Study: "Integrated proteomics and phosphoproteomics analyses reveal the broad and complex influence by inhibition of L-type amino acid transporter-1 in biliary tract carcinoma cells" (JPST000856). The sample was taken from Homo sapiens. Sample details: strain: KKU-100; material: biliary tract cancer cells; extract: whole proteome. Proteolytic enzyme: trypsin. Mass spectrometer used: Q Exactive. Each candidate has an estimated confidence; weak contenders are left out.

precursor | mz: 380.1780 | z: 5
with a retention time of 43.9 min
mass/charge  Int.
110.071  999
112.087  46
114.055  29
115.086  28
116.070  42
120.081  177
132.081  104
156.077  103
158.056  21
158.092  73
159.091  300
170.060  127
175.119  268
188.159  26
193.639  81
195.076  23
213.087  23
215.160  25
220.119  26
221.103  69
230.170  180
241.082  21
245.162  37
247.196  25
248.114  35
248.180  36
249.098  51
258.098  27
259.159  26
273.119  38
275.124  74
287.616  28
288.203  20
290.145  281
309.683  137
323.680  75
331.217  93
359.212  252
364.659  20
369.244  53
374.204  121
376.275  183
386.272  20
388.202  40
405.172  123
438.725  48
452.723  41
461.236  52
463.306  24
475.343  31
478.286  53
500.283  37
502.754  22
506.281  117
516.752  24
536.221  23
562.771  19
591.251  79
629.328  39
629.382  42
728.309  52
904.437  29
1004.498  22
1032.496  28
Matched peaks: y1 +R = 175.119, y2 +D = 290.145, y3 +D = 405.172, y4 +W = 591.251, y5 +H = 728.309, y5++ = 364.659, b1 +(+229.16)-R = 386.272, b1++ = 193.639, b2++ +M = 259.159, b3++ +E = 323.680, b4++ +E = 388.202, b5 +E = 904.437, b5++ = 452.723, b6 +Q = 1032.496, b6++ = 516.752, y1-NH3 = 158.092, y2-NH3 = 273.119, y4-NH3++ = 287.616, b2-NH3 = 500.283, b3-NH3 = 629.328, a6 = 1004.498, internal-HH = 275.124, imm(H) = 110.071, imm(R-NH3) = 112.087, imm(W) = 159.091, tag ion = 230.170
Putative peptide: (+229.16)-RMEEEQHHWDDR, 99%
Theoretical neutral mass: 1895.8536 Da
Intensity explained: 56%
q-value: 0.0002
Protein: Zinc finger RNA-binding protein (ZFR, Q96KR1)